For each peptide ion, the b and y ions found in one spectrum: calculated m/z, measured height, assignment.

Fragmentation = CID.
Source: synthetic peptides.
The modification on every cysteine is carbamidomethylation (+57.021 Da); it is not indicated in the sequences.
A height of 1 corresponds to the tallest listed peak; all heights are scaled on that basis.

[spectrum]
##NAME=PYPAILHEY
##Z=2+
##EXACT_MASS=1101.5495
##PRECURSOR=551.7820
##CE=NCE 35
                 m/e    RelativeIntensity           Annotation
==============================================================
             261.123                0.270                   b2
             421.724                0.220                 y7++
             429.213                0.020                   b4
             448.183                0.050                   y3
             461.245                0.060                 b8++
             503.256                0.040                 y8++
             542.297                0.060                   b5
             561.267                0.030                   y4
             655.381                0.040                   b6
             674.351                0.030                   y5
             745.388                0.020                   y6
             792.440                0.030                   b7
             842.441                1.000                   y7
             921.483                0.010                   b8

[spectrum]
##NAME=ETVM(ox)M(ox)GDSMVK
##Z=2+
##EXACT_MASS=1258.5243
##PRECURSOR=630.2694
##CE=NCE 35
                 m/e    RelativeIntensity           Annotation
==============================================================
             246.181                0.278                   y2
             377.222                0.167                   y3
             464.254                0.500                   y4
             465.690                1.000                 y8++
             477.201                0.056                   b4
             515.224                0.722                 y9++
             565.748                0.111                y10++
             579.281                0.111                   y5
             636.302                0.389                   y6
             783.338                0.833                   y7
             796.285                0.111                   b7
             930.373                0.444                   y8
            1029.441                0.056                   y9
            1113.426                0.167                  b10

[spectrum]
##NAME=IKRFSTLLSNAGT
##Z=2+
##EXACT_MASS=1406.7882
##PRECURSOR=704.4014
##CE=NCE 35
                 m/e    RelativeIntensity           Annotation
==============================================================
             242.186                0.010                   b2
             362.167                0.020                   y4
             367.221                0.020                 b6++
             398.287                0.050                   b3
             423.763                0.020                 b7++
             449.199                0.060                   y5
             480.305                0.050                 b8++
             523.821                0.050                 b9++
             545.356                0.110                   b4
             562.283                0.110                   y6
             580.843                0.310                b10++
             583.812                0.020                y11++
             616.362                1.000                b11++
             632.388                0.060                   b5
             644.872                0.640                b12++
             647.859                0.090                y12++
             675.367                0.060                   y7
             733.436                0.040                   b6
             776.415                0.020                   y8
             846.520                0.310                   b7
             863.447                0.020                   y9
             959.604                0.710                   b8
            1010.515                0.020                  y10
            1046.636                0.140                   b9
            1160.679                0.050                  b10
            1166.616                0.060                  y11
            1231.716                0.020                  b11

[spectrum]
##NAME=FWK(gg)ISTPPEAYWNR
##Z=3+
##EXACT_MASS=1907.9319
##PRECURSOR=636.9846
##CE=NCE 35
                 m/e    RelativeIntensity           Annotation
==============================================================
             289.162                0.010                   y2
             334.155                0.060                   b2
             468.222                0.030                 y7++
             475.241                0.050                   y3
             487.758                0.020                 b7++
             516.749                1.000                 y8++
             567.272                0.070                 y9++
             576.293                0.050                   b3
             600.806                0.020                 b9++
             610.788                0.040                y10++
             667.330                0.040                y11++
             689.377                0.040                   b4
             709.342                0.050                   y5
             776.409                0.030                   b5
             788.399                0.190                y12++
             838.384                0.020                   y6
             877.457                0.200                   b6
             881.439                0.020                y13++
             935.437                0.080                   y7
            1032.490                0.020                   y8

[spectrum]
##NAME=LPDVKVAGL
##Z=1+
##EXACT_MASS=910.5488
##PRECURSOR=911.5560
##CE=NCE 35
                 m/e    RelativeIntensity           Annotation
==============================================================
             326.171                0.050                   b3
             425.239                0.160                   b4
             487.324                0.120                   y5
             553.334                0.260                   b5
             586.392                0.270                   y6
             652.403                0.670                   b6
             701.419                0.170                   y7
             723.440                1.000                   b7
             780.461                0.390                   b8
             798.472                0.090                   y8

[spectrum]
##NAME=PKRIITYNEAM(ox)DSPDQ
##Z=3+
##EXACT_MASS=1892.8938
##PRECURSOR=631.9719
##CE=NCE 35
                 m/e    RelativeIntensity           Annotation
==============================================================
             262.103                0.030                   y2
             359.156                0.130                   y3
             436.771                0.020                 b7++
             446.188                0.040                   y4
             493.793                0.020                 b8++
             558.314                0.050                 b9++
             561.215                0.010                   y5
             593.833                0.030                b10++
             608.424                0.020                   b5
             667.350                0.060                b11++
             724.864                0.090                b12++
             768.380                1.000                b13++
             779.288                0.010                   y7
             816.906                0.110                b14++
             874.420                0.980                b15++

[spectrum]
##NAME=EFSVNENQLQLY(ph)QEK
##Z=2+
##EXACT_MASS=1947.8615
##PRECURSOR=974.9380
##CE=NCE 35
                 m/e    RelativeIntensity           Annotation
==============================================================
             364.150                0.020                   b3
             404.214                0.140                   y3
             463.219                0.020                   b4
             501.239                0.030                 y7++
             565.268                0.020                 y8++
             577.262                0.030                   b5
             622.290                0.030                 y9++
             647.244                0.710                   y4
             686.811                0.040                y10++
             706.304                0.060                   b6
             743.832                0.260                y11++
             760.328                1.000                   y5
             793.367                0.250                y12++
             820.347                0.100                   b7
             836.883                0.480                y13++
             888.386                0.250                   y6
             910.417                0.320                y14++
             948.406                0.380                   b8
            1001.470                0.670                   y7
            1061.490                0.100                   b9
            1129.529                0.060                   y8
            1189.548                0.150                  b10
            1243.572                0.570                   y9
            1302.632                0.170                  b11
            1372.614                0.220                  y10
            1486.657                0.490                  y11
            1545.662                0.070                  b12
            1585.726                0.060                  y12
            1672.758                0.050                  y13
            1673.721                0.020                  b13
            1802.763                0.050                  b14

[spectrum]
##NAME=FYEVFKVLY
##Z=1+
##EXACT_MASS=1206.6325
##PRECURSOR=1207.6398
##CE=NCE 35
                 m/e    RelativeIntensity           Annotation
==============================================================
             394.234                0.010                   y3
             440.182                0.200                   b3
             522.329                0.130                   y4
             539.250                0.320                   b4
             669.397                0.110                   y5
             686.318                0.310                   b5
             768.465                0.050                   y6
             814.413                0.190                   b6
             913.482                1.000                   b7
            1026.566                0.620                   b8

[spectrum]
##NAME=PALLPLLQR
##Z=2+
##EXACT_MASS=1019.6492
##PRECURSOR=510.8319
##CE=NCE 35
                 m/e    RelativeIntensity           Annotation
==============================================================
             169.097                0.080                   b2
             282.181                0.300                   b3
             303.178                0.010                   y2
             313.703                0.020                 y5++
             395.265                0.390                   b4
             416.262                0.010                   y3
             492.318                0.010                   b5
             529.346                0.010                   y4
             626.398                1.000                   y5
             718.486                0.010                   b7
             739.482                0.160                   y6
             852.567                0.160                   y7
             923.604                0.030                   y8

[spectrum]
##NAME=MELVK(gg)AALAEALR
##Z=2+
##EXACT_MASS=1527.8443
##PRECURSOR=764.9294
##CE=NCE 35
                 m/e    RelativeIntensity           Annotation
==============================================================
             261.090                0.160                   b2
             288.203                0.060                   y2
             359.240                0.190                   y3
             372.224                0.020                 y7++
             374.174                0.330                   b3
             473.243                0.150                   b4
             485.773                0.020                 b8++
             488.283                0.330                   y4
             521.292                0.030                 b9++
             528.812                0.170                 y9++
             559.320                0.590                   y5
             578.346                0.330                y10++
             585.813                0.010                b10++
             634.888                0.610                y11++
             672.404                0.420                   y6
             699.409                0.070                y12++
             715.381                0.400                   b5
             743.441                0.660                   y7
             786.418                0.170                   b6
             814.478                1.000                   y8
             857.455                0.190                   b7
             970.539                0.320                   b8
            1041.576                0.210                   b9
            1056.616                0.750                   y9
            1155.684                0.140                  y10
            1170.619                0.130                  b10
            1241.656                0.080                  b11
            1268.769                0.050                  y11
            1354.740                0.100                  b12

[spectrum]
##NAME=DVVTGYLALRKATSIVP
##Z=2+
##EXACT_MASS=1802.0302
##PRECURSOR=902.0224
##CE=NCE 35
                 m/e    RelativeIntensity           Annotation
==============================================================
             314.171                0.020                   b3
             328.223                0.020                   y3
             415.219                0.040                   b4
             472.240                0.040                   b5
             528.332                0.020                y10++
             544.809                0.020                b10++
             587.340                0.020                   y6
             635.304                0.130                   b6
             644.375                0.030                b12++
             694.917                0.090                y13++
             715.435                0.040                   y7
             738.414                0.110                b14++
             745.440                0.050                y14++
             748.388                0.180                   b7
             794.975                0.160                y15++
             819.425                0.260                   b8
             844.509                1.000                y16++
             871.536                0.070                   y8
             932.509                0.190                   b9
             984.620                0.030                   y9
            1055.657                0.060                  y10
            1088.610                0.350                  b10
            1168.741                0.040                  y11
            1216.705                0.150                  b11
            1287.742                0.110                  b12
            1331.805                0.020                  y12
            1388.826                0.050                  y13
            1489.874                0.010                  y14
            1588.942                0.020                  y15